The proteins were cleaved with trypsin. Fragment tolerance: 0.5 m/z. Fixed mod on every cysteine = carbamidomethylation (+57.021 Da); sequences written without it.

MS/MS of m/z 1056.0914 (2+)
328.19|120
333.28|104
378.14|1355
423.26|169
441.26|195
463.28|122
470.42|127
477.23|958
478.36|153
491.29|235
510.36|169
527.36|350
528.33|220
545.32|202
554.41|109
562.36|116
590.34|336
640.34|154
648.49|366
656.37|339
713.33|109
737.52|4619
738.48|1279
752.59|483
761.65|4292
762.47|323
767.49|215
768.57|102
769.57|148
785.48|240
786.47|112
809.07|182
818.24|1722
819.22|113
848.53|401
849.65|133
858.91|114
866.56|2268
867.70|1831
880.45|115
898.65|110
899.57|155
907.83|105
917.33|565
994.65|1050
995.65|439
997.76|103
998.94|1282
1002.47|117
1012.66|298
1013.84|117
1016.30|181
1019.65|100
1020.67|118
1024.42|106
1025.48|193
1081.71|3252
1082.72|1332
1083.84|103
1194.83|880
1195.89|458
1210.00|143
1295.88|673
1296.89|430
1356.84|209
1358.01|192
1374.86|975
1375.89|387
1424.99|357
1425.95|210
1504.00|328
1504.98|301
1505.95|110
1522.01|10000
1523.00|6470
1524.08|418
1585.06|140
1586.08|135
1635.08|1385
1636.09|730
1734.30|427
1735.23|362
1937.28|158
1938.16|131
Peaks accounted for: 527.36 [y5], 737.52 [y7 +PL], 866.56 [y8 +E], 994.65 [y9 +K], 1081.71 [y10 +S], 1194.83 [y11 +I], 1295.88 [y12 +T], 648.49 [y12 2+], 1424.99 [y13 +E], 1522.01 [y14 +P], 761.65 [y14 2+], 1635.08 [y15 +L], 818.24 [y15 2+], 1734.30 [y16 +V], 998.94 [y18 2+ +YV], 378.14 [b3 +DYV], 477.23 [b4 +V], 590.34 [b5 +L], 1374.86 [b12], 848.53 [y8-H2O], 1504.00 [y14-H2O], 752.59 [y14-H2O 2+], 1012.66 [b9-H2O], 1356.84 [b12-H2O], 478.36 [b4 iso1], 738.48 [y7 iso1], 995.65 [y9 iso1], 1013.84 [b9-H2O iso1], 1082.72 [y10 iso1], 1195.89 [y11 iso1], 1296.89 [y12 iso1], 1358.01 [b12-H2O iso1], 1375.89 [b12 iso1], 1425.95 [y13 iso1], 1523.00 [y14 iso1], 1636.09 [y15 iso1], 1735.23 [y16 iso1]
Suggested sequence: DYVVLPETISKEPLGPVVR
Est. probability: 0.99
Other contenders: -
Modifications: none | Formula: C97H159N23O29 | Calculated monoisotopic mass: 2110.1674 Da | Error: +0.4 ppm | Matched intensity: 84% | Bonds covered: 12 of 18 | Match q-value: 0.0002